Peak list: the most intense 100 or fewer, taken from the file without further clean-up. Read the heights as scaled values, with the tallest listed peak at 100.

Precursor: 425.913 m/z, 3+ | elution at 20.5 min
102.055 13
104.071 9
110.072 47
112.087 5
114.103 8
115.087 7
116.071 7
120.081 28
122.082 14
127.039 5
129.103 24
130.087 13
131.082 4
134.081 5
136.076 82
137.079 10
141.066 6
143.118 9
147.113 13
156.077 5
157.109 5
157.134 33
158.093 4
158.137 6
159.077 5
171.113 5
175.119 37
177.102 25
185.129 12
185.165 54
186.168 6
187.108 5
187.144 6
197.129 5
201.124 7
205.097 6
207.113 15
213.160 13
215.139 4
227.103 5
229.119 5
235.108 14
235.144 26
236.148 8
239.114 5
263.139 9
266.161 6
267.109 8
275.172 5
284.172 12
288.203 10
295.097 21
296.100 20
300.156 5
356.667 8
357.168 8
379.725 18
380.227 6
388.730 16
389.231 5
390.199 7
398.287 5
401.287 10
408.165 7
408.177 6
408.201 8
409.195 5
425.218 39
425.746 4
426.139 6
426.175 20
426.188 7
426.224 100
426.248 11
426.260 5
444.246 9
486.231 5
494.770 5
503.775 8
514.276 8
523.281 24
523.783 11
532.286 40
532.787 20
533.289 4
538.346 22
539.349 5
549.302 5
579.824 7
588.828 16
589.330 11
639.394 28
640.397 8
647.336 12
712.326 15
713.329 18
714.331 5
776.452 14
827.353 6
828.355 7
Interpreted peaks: {"175.119": "y1 +R", "288.203": "y2 +L", "401.287": "y3 +I", "538.346": "y4 +H", "639.394": "y5 +T", "776.452": "y6 +H", "388.730": "y6^2+", "503.775": "y8^2+ +TE", "532.286": "y9^2+ +G", "588.828": "y10^2+ +L", "213.160": "b2 +VL", "157.109": "y1-H2O", "158.093": "y1-NH3", "379.725": "y6-H2O^2+", "444.246": "y7-H2O^2+", "523.281": "y9-H2O^2+", "579.824": "y10-H2O^2+", "185.165": "a2", "102.055": "immonium E", "110.072": "immonium H", "112.087": "immonium R-NH3", "186.168": "a2 isotope", "380.227": "y6-H2O^2+ isotope", "389.231": "y6^2+ isotope", "523.783": "y9-H2O^2+ isotope", "532.787": "y9^2+ isotope", "533.289": "y9^2+ 2nd isotope", "539.349": "y4 isotope", "589.330": "y10^2+ isotope", "640.397": "y5 isotope"}
Sequence: VLGTEHTHILR (0.99)
Modified residues: none | Chemical formula: C56H94N18O16 | Monoisotopic mass: 1274.7095 Da | Explained intensity: 36% | Cleavages seen: 9 of 10 | Precursor neutral mass: 1274.717 Da | Order not fixed by the main ion series: T4-E5

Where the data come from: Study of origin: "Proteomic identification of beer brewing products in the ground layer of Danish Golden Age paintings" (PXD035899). Cleaved with trypsin. Fragmentation by HCD; spectra measured on Q Exactive HF.